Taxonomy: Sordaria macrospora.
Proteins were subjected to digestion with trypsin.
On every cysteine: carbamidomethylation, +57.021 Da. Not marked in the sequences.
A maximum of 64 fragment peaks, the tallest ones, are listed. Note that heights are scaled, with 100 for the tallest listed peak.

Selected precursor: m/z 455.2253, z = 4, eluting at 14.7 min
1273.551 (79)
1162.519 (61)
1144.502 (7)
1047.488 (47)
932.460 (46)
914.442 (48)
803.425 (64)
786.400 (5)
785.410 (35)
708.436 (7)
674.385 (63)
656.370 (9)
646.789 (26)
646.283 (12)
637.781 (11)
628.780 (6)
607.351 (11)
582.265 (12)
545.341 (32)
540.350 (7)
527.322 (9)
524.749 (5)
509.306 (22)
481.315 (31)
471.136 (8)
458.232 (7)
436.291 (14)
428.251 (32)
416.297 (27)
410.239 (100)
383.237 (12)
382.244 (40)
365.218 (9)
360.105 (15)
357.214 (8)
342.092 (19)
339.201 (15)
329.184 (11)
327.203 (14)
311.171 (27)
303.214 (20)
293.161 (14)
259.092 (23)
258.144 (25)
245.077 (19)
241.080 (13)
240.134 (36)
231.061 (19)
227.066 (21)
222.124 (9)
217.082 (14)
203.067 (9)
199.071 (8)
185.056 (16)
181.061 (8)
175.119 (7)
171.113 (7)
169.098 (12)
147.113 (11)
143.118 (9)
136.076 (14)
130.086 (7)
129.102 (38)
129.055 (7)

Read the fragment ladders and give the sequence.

The precursor m/z of 455.2253 at charge 4+ translates to a neutral mass of 1816.872 Da.

Here is the y series, read from the C-terminus and starting from water plus a proton (19.018):
y1 147.113: +128.095 = K
y2 303.214: +156.101 = R
y3 416.297: +113.083 = L/I
y4 545.341: +129.044 = E
y5 674.385: +129.044 = E
y6 803.425: +129.040 = E
y7 932.460: +129.035 = E
y8 1047.488: +115.028 = D
y9 1162.519: +115.031 = D
Delta (MH+ - last y): 655.36 = a gap, not read here

b ladder, starting at 1.007 for a proton, read from the N-terminus:
b2 258.144: +257.137 = a gap that could be E + K, or R + T
b3 329.184: +71.040 = A
b4 428.251: +99.067 = V
b5 527.322: +99.071 = V
b6 656.370: +129.048 = E
b 1144.502: +488.132 = a gap, not read here
b 1273.551: +129.049 = E

From these steps alone: (257.137 Da)AVVEDDEEEELRK. L is written for L/I.

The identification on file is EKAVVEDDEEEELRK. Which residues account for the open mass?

257.137 Da is EK, whose residues add up to 257.138.
Peptide mass: 1816.869 Da (calculated).

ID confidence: very high
Peak identities: 129.102 -> y1-H2O, 130.086 -> y1-NH3, 143.118 -> int(AV-CO), 147.113 -> y1, 171.113 -> int(AV), 203.067 -> int(DD-CO), 217.082 -> int(ED-CO), 227.066 -> int(ED-H2O), 231.061 -> int(DD), 240.134 -> b2-H2O, 241.080 -> int(EE-H2O), 245.077 -> int(ED), 258.144 -> b2, 259.092 -> int(EE), 303.214 -> y2, 311.171 -> b3-H2O, 329.184 -> b3, 342.092 -> int(EDD-H2O), 360.105 -> int(EDD), 410.239 -> b4-H2O, 416.297 -> y3, 428.251 -> b4, 458.232 -> y7-NH3²⁺, 509.306 -> b5-H2O, 527.322 -> b5, 545.341 -> y4, 637.781 -> y10-NH3²⁺, 646.283 -> y10²⁺, 656.370 -> b6, 674.385 -> y5, 785.410 -> y6-H2O, 786.400 -> y6-NH3, 803.425 -> y6, 932.460 -> y7, 1047.488 -> y8, 1144.502 -> b10, 1162.519 -> y9, 1273.551 -> b11